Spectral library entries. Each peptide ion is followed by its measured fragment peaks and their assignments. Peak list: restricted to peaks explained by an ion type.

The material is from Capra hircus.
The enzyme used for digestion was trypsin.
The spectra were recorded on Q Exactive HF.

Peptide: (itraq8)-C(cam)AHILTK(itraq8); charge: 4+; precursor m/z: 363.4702
110.071 -> 848 (Imm-H)
133.043 -> 37 (Imm-C(cam))
305.208 -> 51 (tag ion)
337.172 -> 999 (b3²⁺)
393.712 -> 139 (b4²⁺)
451.315 -> 98 (y1)
465.241 -> 210 (b1)
508.283 -> 121 (a2)
536.276 -> 428 (b2)
645.338 -> 110 (a3)
673.337 -> 277 (b3)
Confidence: highly likely, 95%

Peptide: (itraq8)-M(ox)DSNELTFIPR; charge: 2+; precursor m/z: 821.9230
112.087 -> 135 (Imm-R-NH3)
175.119 -> 465 (y1)
255.145 -> 579 (y2-NH3)
272.172 -> 691 (y2)
305.210 -> 170 (tag ion)
385.257 -> 233 (y3)
503.274 -> 376 (b2-CH4SO)
532.326 -> 188 (y4)
633.371 -> 236 (y5)
704.348 -> 173 (b4-CH4SO)
746.455 -> 417 (y6)
789.923 -> 854 (parent-CH4SO²⁺)
833.398 -> 239 (b5-CH4SO)
875.508 -> 146 (y7)
897.393 -> 142 (b5)
989.549 -> 178 (y8)
1076.577 -> 999 (y9)
1191.588 -> 457 (y10)
Confidence: almost certain, 99%